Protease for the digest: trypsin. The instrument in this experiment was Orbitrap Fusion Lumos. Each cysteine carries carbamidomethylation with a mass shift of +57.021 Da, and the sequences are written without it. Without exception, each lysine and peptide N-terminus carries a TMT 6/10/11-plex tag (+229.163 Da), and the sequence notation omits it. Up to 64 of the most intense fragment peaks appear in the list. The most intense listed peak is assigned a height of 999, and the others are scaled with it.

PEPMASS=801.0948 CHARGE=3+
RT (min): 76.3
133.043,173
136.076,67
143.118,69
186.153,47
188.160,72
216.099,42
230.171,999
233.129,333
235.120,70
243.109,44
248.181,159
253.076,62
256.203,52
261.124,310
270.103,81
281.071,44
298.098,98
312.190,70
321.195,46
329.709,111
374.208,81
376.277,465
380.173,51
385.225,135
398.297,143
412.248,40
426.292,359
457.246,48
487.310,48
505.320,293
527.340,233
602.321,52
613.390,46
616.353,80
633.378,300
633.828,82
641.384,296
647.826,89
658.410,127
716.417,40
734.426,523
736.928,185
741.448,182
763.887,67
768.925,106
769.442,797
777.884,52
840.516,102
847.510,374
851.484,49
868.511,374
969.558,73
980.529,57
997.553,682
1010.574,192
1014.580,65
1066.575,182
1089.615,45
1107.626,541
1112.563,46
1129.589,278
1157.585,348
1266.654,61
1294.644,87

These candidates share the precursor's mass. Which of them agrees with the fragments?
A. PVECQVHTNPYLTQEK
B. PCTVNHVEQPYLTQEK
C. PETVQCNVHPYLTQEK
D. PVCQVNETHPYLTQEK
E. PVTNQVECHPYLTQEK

Answer: E

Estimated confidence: confident
Annotated peaks: 133.043 Imm-C(cam), 136.076 Imm-Y, 216.099 int(TN), 230.171 tag ion, 233.129 int(PY-CO), 235.120 int(HP), 243.109 int(NQ), 261.124 int(PY), 270.103 int(CH-CO), 298.098 int(CH), 374.208 int(PYL), 376.277 y1, 398.297 a2, 426.292 b2, 487.310 y2-H2O, 505.320 y2, 527.340 b3, 613.390 a4, 616.353 y3-NH3, 633.378 y3, 641.384 b4, 647.826 b9²⁺, 716.417 y4-H2O, 734.426 y4, 741.448 a5, 769.442 b5, 777.884 b11²⁺, 840.516 a6, 847.510 y5, 851.484 b6-NH3, 868.511 b6, 969.558 a7, 980.529 b7-NH3, 997.553 b7, 1010.574 y6, 1089.615 y7-H2O, 1107.626 y7, 1129.589 a8, 1157.585 b8, 1266.654 a9, 1294.644 b9